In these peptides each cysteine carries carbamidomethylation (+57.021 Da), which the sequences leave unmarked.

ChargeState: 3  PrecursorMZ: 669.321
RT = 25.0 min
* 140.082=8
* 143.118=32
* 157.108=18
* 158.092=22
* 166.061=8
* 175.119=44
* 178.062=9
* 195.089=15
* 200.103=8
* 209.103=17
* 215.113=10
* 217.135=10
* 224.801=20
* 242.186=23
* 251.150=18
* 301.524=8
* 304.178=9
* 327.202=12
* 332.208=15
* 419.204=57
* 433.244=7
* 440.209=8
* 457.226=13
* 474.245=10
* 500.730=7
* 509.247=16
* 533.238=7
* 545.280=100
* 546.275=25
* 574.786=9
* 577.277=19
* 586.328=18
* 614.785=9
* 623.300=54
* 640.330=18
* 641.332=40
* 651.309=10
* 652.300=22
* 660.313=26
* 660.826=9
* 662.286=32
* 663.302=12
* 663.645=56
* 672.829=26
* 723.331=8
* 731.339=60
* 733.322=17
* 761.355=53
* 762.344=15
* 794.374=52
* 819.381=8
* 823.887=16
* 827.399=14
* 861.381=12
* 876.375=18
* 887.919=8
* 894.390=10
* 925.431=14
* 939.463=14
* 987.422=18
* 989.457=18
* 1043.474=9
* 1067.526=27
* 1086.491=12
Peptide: RFN[+0.9840]GGEAQRLDTDAGGQGR - confident, 99%
Modified residues: deamidation on N3
Chemical formula: C80H128N30O31
Calculated monoisotopic mass: 2004.9362 Da
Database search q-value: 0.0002
Source protein: Aldehyde dehydrogenase family protein (OGH68_26820, A0ABY6ICI6)
Species: Streptomyces peucetius
Stretches of unproven order: none
Matched peaks: {"175.12": "y1", "474.25": "y5", "545.28": "y6", "660.31": "y7", "761.36": "y8", "876.38": "y9", "989.46": "y10", "672.83": "y13++", "794.37": "y16++", "925.43": "y18++", "304.18": "b2", "419.20": "b3", "533.24": "b5", "662.29": "b6", "733.32": "b7", "861.38": "b8", "509.25": "b9++", "623.30": "b11++", "731.34": "b13++", "823.89": "b16++", "887.92": "b17++", "157.11": "y1-H2O", "158.09": "y1-NH3", "215.11": "y2-NH3", "500.73": "b9-NH3++", "614.79": "b11-NH3++", "663.65": "precursor-NH3+++", "200.10": "int AQ"}

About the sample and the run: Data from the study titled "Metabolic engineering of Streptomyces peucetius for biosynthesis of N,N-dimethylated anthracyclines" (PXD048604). Source species: Streptomyces peucetius subsp. caesius. Enzyme used for proteolysis: trypsin. Tandem mass spectra were obtained on Q Exactive HF by means of HCD fragmentation.